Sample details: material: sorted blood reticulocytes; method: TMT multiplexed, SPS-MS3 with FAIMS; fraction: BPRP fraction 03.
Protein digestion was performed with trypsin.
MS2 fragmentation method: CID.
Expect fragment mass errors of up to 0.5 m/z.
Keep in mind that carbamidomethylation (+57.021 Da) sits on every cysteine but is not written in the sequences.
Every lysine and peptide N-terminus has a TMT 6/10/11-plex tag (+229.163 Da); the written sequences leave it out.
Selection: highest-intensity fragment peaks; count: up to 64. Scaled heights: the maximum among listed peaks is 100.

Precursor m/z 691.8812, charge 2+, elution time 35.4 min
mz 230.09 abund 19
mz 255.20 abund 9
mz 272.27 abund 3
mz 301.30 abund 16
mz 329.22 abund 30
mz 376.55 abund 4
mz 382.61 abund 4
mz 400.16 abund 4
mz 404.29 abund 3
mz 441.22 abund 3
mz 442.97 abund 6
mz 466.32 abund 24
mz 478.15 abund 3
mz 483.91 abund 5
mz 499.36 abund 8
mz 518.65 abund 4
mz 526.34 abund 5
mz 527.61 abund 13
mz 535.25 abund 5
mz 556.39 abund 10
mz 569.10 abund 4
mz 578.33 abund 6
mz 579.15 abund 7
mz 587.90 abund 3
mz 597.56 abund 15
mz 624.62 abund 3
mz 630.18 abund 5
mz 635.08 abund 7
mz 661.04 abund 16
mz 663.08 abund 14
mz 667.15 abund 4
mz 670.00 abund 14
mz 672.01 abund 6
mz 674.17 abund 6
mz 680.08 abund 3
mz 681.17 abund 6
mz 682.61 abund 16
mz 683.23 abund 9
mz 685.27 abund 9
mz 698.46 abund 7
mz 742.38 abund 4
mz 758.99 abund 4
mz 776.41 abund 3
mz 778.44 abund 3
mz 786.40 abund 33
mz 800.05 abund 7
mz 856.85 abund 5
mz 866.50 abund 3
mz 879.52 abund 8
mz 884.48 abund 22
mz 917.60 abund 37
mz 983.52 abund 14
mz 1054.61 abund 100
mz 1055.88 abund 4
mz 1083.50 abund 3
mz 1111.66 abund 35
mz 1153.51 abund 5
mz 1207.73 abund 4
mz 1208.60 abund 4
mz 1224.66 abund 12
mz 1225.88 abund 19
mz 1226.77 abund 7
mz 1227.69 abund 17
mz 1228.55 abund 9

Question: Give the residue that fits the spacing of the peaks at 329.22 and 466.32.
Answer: A residue mass of 137.06, that of histidine (H), matches the observed gap of 137.10.

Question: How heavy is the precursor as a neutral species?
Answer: It is 1381.748 Da, since (m/z − 1.00728) × 2 gives that value.

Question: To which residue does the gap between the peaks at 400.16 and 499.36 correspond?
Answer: Taking the difference yields 99.20, in agreement with valine (V), residue mass 99.07.

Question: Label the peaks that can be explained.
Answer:
m/z 272.27: y2 +PR
m/z 400.16: y3 +Q
m/z 499.36: y4 +V
m/z 685.27: y5 +W
m/z 786.40: y6 +T
m/z 917.60: y7 +M
m/z 1054.61: y8 +H
m/z 329.22: b1 +V
m/z 466.32: b2 +H
m/z 698.46: b4 +MT
m/z 884.48: b5 +W
m/z 983.52: b6 +V
m/z 1111.66: b7 +Q
m/z 556.39: b7^2+
m/z 1208.60: b8 +P
m/z 255.20: y2-NH3
m/z 866.50: b5-H2O
m/z 301.30: a1
m/z 683.23: precursor-H2O^2+

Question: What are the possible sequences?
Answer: VHMTWVQPR
Match probability: 99%

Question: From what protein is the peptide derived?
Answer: 26S proteasome non-ATPase regulatory subunit 13 (PSMD13, Q9UNM6, Homo sapiens), residues 331 to 339; number of other genes with the same peptide: 1.

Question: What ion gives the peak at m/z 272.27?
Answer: The annotation at m/z 272.27 is y2, which stands for the last 2 residues (PR), charge 1+.

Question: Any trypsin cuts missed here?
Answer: No site was missed.